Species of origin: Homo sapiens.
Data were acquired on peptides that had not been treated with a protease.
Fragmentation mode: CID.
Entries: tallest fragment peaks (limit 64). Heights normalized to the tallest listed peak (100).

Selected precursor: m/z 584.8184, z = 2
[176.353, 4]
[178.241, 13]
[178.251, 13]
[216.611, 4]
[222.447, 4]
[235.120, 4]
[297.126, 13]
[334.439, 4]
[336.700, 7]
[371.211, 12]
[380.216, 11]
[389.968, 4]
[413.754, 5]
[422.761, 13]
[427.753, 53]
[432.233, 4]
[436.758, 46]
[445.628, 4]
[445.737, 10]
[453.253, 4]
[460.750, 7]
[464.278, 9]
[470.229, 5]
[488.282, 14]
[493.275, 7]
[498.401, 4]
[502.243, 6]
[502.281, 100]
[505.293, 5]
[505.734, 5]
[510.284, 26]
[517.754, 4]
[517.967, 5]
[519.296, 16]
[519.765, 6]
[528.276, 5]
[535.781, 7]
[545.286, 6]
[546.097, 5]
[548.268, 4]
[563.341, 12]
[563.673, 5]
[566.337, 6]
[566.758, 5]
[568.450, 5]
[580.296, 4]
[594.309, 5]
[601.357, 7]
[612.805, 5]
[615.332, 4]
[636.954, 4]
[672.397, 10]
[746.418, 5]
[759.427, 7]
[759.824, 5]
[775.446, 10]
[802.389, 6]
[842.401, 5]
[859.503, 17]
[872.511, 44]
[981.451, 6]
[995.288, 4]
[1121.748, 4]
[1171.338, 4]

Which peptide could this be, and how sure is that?
LPRPHASIMF
Conf.: high

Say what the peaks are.
235.120,int(PH)
297.126,y2
336.700,b6^2
371.211,b7-H2O^2
380.216,b7^2
427.753,b8-H2O^2
436.758,b8^2
493.275,b9-H2O^2
502.281,b9^2
519.765,y9-NH3^2
528.276,y9^2
601.357,b5
672.397,b6
759.427,b7
802.389,y7
872.511,b8

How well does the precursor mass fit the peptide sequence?
Computed m/z 584.8184, giving 0.0 ppm error.

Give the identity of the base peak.
m/z 502.281 is assigned as b9^2, that is, the first 9 residues (LPRPHASIM), charge 2+.